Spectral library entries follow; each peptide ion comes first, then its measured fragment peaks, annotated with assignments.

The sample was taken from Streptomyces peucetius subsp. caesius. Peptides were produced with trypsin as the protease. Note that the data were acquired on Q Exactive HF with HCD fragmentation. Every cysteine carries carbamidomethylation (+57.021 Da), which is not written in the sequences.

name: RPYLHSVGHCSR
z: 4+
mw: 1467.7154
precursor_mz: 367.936
mz: [110.072, 112.088, 123.616, 131.716, 133.042, 136.076, 157.134, 157.296, 159.113, 166.114, 167.056, 167.093, 175.120, 175.134, 182.238, 224.834, 227.063, 237.134, 254.162, 262.152, 280.124, 280.168, 299.059, 301.505, 308.635, 334.188, 358.180, 389.229, 404.234, 417.225, 422.181, 455.751, 472.271, 502.312, 506.291, 530.306, 616.263, 747.912, 757.624, 802.367]
I: [100, 8, 3, 4, 4, 10, 5, 4, 24, 7, 7, 7, 17, 3, 4, 11, 3, 5, 11, 10, 7, 8, 4, 7, 9, 4, 4, 7, 5, 20, 27, 5, 4, 18, 7, 20, 16, 5, 4, 7]
annotation: ["immonium H", "immonium R-17", null, null, "immonium C(cam)", "immonium Y", null, null, null, null, null, null, "y1", null, null, null, null, "b2-17", "b2", "y2", "y4^2+", null, null, null, "y5^2+", "b5^2+", null, "a3", null, "b3", "y3", "b8^2+", null, "a4", null, "b4", "y5", null, null, "y7"]
Posterior probability: 0.99

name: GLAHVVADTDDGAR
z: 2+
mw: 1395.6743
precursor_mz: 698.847
mz: [110.072, 115.087, 116.071, 129.103, 130.086, 136.076, 138.067, 141.102, 143.081, 143.117, 146.470, 147.113, 150.066, 158.093, 159.076, 171.113, 171.149, 175.119, 181.108, 192.077, 199.143, 201.124, 209.104, 209.140, 212.103, 225.672, 226.121, 234.146, 237.135, 240.095, 263.149, 277.198, 291.165, 299.061, 301.527, 303.178, 308.172, 318.195, 351.215, 379.208, 401.175, 418.204, 433.255, 450.284, 478.279, 482.789, 483.293, 519.254, 522.257, 549.349, 577.341, 578.272, 634.279, 689.872, 690.364, 749.307, 751.382, 820.345, 874.420, 874.904, 919.413, 1018.480, 1155.550, 1300.984]
I: [91, 5, 5, 19, 10, 4, 5, 4, 5, 10, 4, 8, 13, 6, 4, 9, 13, 41, 14, 8, 4, 4, 24, 29, 7, 12, 4, 4, 21, 5, 7, 4, 4, 4, 5, 69, 11, 6, 38, 43, 5, 23, 7, 36, 42, 6, 6, 4, 4, 5, 14, 13, 36, 6, 8, 11, 6, 42, 4, 5, 100, 61, 5, 5]
annotation: ["immonium H", null, null, null, null, null, null, null, null, "a2", null, null, null, "y1-17", null, "b2", "int VV-28", "y1", "int AH-28", null, "int VV", null, "int AH", "int HV-28", null, null, null, null, "int HV", null, null, null, null, null, null, "y3", "int AHV", null, "a4", "b4", "y4-17", "y4", null, "a5", "b5", null, null, null, null, "a6", "b6", "y11^2+", "y6", null, null, "y7", null, "y8", null, null, "y9", "y10", "y11", null]
Posterior probability: 0.99

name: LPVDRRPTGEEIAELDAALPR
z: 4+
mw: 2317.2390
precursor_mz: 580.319
mz: [175.119, 183.112, 185.129, 187.071, 197.129, 199.180, 201.087, 201.123, 214.155, 215.139, 225.124, 229.119, 231.171, 242.150, 243.134, 255.145, 258.109, 268.165, 272.172, 296.161, 301.493, 301.535, 313.186, 314.171, 340.152, 353.180, 385.256, 391.213, 409.244, 456.294, 504.260, 527.329, 556.297, 561.311, 570.291, 570.800, 599.311, 603.327, 611.825, 612.327, 617.325, 625.829, 642.357, 660.352, 661.352, 668.377, 680.359, 682.374, 682.867, 703.891, 717.888, 731.386, 732.392, 755.437, 768.415, 782.411, 838.951, 844.465, 845.472, 884.482, 896.463, 916.516, 930.425, 2249.312]
I: [48, 11, 20, 9, 21, 7, 15, 15, 7, 48, 8, 16, 10, 12, 26, 47, 10, 13, 50, 16, 16, 8, 8, 31, 7, 7, 35, 8, 7, 80, 18, 76, 8, 8, 12, 9, 8, 11, 7, 10, 7, 57, 91, 49, 63, 14, 7, 43, 26, 20, 51, 49, 57, 16, 28, 100, 7, 11, 21, 9, 30, 29, 7, 7]
annotation: ["y1", null, "int IA", "int GE", "int PV", null, "int AE", "int LD-28", null, "int EI-28", "int EI-18", "int LD", null, null, "int EI", "y2-17", "int DAA", null, "y2", "int EIA-18", null, null, null, "int EIA", null, null, "y3", null, "b7-17^2+", "y4", null, "y5", null, "b10^2+", null, null, null, null, null, null, null, "b11^2+", "y6", null, null, null, null, "b12^2+", null, null, "b13^2+", null, null, "y7", null, "b14^2+", "b15^2+", null, null, "y8", "b16^2+", null, null, null]
Posterior probability: 0.99